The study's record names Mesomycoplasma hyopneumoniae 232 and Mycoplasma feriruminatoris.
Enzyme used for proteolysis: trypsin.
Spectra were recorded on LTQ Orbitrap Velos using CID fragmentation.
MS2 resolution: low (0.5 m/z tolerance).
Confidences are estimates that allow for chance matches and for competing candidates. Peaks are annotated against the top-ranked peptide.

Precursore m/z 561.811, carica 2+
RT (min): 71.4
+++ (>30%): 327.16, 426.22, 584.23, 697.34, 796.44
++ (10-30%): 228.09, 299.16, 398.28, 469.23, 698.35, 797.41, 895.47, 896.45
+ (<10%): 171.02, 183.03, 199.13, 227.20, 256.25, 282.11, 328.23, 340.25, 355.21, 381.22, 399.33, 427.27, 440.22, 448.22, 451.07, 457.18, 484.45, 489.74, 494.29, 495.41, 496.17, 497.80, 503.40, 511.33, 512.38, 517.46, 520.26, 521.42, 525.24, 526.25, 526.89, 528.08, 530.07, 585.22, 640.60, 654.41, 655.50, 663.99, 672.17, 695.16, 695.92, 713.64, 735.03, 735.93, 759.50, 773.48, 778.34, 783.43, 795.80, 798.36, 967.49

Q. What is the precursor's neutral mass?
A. It is 1121.607 Da, since (m/z − 1.00728) × 2 gives that value.

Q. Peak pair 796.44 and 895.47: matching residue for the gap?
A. The match is valine (V): gap 99.03, residue mass 99.07.

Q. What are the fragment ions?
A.
  227.20 y2
  340.25 y3
  469.23 y4
  584.23 y5
  697.34 y6
  796.44 y7
  895.47 y8
  448.22 y8^2
  497.80 y9^2
  526.25 y10^2
  228.09 b3
  327.16 b4
  426.22 b5
  654.41 b7
  783.43 b8
  967.49 b10
  778.34 y7-18
  299.16 a4
  398.28 a5
  511.33 a6
  427.27 b5+i
  585.22 y5+i
  655.50 b7+i
  698.35 y6+i
  797.41 y7+i

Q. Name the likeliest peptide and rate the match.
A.
1) AGVVVIDELAH: 0.99

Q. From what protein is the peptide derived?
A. Endo-1,4-beta-glucanase (celM, Q601F0, Mesomycoplasma hyopneumoniae), residues 182 to 192.